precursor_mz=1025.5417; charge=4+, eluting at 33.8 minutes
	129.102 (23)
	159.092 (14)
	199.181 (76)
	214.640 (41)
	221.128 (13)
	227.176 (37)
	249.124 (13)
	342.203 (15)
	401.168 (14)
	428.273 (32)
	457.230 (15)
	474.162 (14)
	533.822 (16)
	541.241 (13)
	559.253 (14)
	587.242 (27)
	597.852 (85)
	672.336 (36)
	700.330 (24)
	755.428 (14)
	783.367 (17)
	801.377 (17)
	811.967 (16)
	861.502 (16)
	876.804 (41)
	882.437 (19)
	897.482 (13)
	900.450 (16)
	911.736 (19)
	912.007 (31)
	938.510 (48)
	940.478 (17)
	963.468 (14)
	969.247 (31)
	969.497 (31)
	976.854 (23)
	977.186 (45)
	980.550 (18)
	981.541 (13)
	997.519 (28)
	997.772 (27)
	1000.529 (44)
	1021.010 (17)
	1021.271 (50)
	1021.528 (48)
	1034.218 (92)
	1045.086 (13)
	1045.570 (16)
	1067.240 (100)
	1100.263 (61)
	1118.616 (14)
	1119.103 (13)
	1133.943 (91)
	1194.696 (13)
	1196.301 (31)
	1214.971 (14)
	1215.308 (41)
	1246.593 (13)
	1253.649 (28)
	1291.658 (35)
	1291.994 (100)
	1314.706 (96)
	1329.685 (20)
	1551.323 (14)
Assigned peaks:
428.273 → y3
214.640 → y3++
533.822 → y9++
1194.696 → y11
597.852 → y11++
755.428 → y14++
811.967 → y15++
861.502 → y16++
980.550 → y18++
1045.086 → y19++
1118.616 → y20++
1314.706 → y24++
876.804 → y24+++
938.510 → y26+++
976.854 → y27+++
1000.529 → y28+++
1034.218 → y29+++
1067.240 → y30+++
1100.263 → y31+++
1133.943 → y32+++
1214.971 → y34+++
1291.658 → y36+++
227.176 → b2
342.203 → b3
457.230 → b4
700.330 → b6
801.377 → b7
900.450 → b8
783.367 → b7-H2O
882.437 → b8-H2O
199.181 → a2
672.336 → a6
1021.271 → precursor-NH3++++
401.168 → internal LDDG
474.162 → internal DDGW
159.092 → imm(W)
977.186 → y27+++ isotope
1021.528 → precursor-NH3++++ isotope
1215.308 → y34+++ isotope
1291.994 → y36+++ isotope
Ranking:
- ILDDGWTVVTADGKPSAHFEHTVIVTDGAPLIVTDRPR	99%
Modifications: none; Molecular formula: C183H288N50O57; Mass error: +4.9 ppm; Intensity explained: 76%; Cleavages seen: 20 of 37; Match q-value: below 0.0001; Source protein: Methionine aminopeptidase (map, B2UQN2); Protein positions: 216-253; Species: Akkermansia muciniphila; Order not fixed by the main ion series: G5-W6, G13-K14, P15-H18, H21-T22, V25-D27, G28-A29, P30-D35, R36-R38

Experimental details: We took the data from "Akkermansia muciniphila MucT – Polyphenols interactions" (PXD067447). In terms of species, the sample is from Akkermansia muciniphila ATCC BAA-835. Sample conditions: strain: MucT (ATCC BAA-835); material: cells; medium: basal medium; treatment: vehicle control; time: 12 h. Proteolysis: trypsin. For these measurements the instrument was Orbitrap Exploris 480 and fragmentation was done by HCD.